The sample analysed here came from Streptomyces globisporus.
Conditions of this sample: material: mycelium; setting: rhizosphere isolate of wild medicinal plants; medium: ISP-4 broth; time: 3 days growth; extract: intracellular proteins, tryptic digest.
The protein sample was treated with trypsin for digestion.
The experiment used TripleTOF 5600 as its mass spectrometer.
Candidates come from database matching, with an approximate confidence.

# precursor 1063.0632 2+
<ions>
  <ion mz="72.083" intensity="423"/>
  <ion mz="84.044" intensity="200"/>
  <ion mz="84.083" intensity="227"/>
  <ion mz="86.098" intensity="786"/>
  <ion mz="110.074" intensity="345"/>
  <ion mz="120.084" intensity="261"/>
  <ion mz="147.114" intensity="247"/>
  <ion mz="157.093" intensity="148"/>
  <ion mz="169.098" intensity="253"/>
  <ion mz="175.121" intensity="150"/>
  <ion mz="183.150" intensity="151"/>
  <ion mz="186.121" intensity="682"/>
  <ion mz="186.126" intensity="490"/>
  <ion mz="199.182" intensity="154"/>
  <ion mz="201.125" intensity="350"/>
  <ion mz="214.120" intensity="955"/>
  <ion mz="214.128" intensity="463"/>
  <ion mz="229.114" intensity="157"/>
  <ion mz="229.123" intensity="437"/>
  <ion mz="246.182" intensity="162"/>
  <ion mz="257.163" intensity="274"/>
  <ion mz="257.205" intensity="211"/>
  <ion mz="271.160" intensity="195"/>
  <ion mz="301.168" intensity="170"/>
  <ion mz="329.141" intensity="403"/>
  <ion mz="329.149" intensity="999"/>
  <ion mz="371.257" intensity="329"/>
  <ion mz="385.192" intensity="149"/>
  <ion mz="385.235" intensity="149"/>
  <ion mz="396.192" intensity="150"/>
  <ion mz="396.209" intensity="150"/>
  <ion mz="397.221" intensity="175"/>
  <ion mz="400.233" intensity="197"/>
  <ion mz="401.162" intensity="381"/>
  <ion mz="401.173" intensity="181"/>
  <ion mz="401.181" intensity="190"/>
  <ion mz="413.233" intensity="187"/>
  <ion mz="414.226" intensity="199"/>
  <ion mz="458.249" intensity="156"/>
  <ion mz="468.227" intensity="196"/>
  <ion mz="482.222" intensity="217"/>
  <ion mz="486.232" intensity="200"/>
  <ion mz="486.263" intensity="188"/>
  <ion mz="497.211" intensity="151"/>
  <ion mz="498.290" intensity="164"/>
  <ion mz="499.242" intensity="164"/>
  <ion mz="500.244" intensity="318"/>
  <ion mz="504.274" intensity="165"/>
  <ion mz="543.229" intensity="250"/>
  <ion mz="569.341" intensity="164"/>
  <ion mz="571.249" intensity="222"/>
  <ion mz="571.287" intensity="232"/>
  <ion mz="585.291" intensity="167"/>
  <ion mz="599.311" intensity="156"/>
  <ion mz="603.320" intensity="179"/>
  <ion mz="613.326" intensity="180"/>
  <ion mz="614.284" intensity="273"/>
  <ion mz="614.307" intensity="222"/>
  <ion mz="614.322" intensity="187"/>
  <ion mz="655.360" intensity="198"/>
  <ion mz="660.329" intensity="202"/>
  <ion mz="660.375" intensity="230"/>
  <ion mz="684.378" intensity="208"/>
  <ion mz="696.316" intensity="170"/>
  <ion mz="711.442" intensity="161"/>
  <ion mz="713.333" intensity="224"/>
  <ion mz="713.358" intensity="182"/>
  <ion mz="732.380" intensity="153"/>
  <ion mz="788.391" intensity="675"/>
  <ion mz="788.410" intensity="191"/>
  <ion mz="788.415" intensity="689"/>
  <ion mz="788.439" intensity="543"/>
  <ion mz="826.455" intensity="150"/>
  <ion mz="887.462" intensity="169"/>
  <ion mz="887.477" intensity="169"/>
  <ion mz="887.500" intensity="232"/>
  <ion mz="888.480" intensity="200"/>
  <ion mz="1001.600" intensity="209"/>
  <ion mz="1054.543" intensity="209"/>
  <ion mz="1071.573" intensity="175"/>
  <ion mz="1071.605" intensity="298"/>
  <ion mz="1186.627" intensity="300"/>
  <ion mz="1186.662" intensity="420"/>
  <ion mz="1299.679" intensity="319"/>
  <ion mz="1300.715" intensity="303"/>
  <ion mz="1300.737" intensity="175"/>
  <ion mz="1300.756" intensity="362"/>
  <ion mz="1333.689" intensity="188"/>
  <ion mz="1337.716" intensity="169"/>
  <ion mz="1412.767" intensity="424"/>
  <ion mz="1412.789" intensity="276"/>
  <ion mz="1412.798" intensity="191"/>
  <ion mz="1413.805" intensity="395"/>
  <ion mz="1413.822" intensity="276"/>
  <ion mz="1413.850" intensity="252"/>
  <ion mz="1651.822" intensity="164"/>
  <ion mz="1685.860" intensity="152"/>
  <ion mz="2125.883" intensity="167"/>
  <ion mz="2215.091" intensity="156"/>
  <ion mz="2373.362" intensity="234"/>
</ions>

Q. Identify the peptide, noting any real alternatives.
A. NVDLGDVLIDALVGAGVEEVK
Probability: 99%

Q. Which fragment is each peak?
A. 72.083: imm V, 84.044: imm E-H2O, 86.098: imm L/I, 147.114: y1, 186.126: a2, 214.120: b2, 246.182: y2, 329.149: b3, 482.222: b5-NH3, 486.263: y4-H2O, 499.242: b5, 504.274: y4, 614.284: b6, 696.316: b7-NH3, 713.358: b7, 788.415: y8, 887.477: y9, 1054.543: b10, 1071.605: y11, 1186.627: y12, 1337.716: b13, 1412.798: y14

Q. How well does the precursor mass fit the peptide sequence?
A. Calculation gives m/z 1063.0730, hence an error of -9.2 ppm.

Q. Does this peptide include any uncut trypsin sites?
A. No site was missed.

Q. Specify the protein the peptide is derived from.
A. DNA-directed RNA polymerase subunit beta' (rpoC, A0A423V2V0), residues 935 to 955.